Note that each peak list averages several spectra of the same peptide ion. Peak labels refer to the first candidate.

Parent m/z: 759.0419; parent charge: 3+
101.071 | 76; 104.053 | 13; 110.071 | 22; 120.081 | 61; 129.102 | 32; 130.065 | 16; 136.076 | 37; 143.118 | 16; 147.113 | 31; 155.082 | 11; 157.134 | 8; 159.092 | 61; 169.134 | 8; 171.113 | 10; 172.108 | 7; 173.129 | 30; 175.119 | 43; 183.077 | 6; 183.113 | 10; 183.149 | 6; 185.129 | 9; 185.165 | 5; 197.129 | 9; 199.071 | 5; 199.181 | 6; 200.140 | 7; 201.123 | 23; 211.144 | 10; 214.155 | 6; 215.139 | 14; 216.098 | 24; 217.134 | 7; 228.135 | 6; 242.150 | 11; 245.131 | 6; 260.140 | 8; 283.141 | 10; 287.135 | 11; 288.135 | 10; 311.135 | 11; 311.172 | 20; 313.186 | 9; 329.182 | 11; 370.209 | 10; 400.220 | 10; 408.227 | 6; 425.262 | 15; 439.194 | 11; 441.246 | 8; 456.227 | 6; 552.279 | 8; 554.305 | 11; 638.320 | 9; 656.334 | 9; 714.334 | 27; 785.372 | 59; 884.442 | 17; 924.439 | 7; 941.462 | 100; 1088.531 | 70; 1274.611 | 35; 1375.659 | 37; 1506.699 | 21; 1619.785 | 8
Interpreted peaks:
175.119: y1 +R
425.262: y3 +LH
554.305: y4 +E
714.334: y5 +C(+57.02)
785.372: y6 +A
884.442: y7 +V
941.462: y8 +G
1088.531: y9 +F
1274.611: y10 +W
1375.659: y11 +T
1506.699: y12 +M
1619.785: y13 +L
201.123: b2 +LS
329.182: b3 +Q
400.220: b4 +A
656.334: b7 +GAQ
924.439: y8-NH3
183.113: b2-H2O
311.172: b3-H2O
638.320: b7-H2O
173.129: a2
143.118: int. VA-CO
171.113: int. VA
214.155: int. QL-CO
216.098: int. SQ
217.134: int. LM-CO
228.135: int. GVA
242.150: int. QL
245.131: int. LM
260.140: int. TW-CO
287.135: int. SQA
288.135: int. TW
313.186: int. AQL
370.209: int. GAQL
101.071: imm. Q
104.053: imm. M
110.071: imm. H
120.081: imm. F
159.092: imm. W
Top candidate: LSQAGAQLMTWFGVAC(+57.02)ELHR
Probability: 0.99
PTMs: carbamidomethylation on C16; Elemental formula: C100H155N29O28S2; Calculated monoisotopic mass: 2274.1038 Da; Matched intensity: 76%; Bond coverage: 15 of 19; Protein: Probable hydrolase YcaC (ycaC, P21367); Position in protein: 155-174; Organism: Escherichia coli; Stretches of unproven order: L1-S2, G5-Q7, L18-H19

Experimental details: The sample originates from Escherichia coli. The fragments were produced by HCD.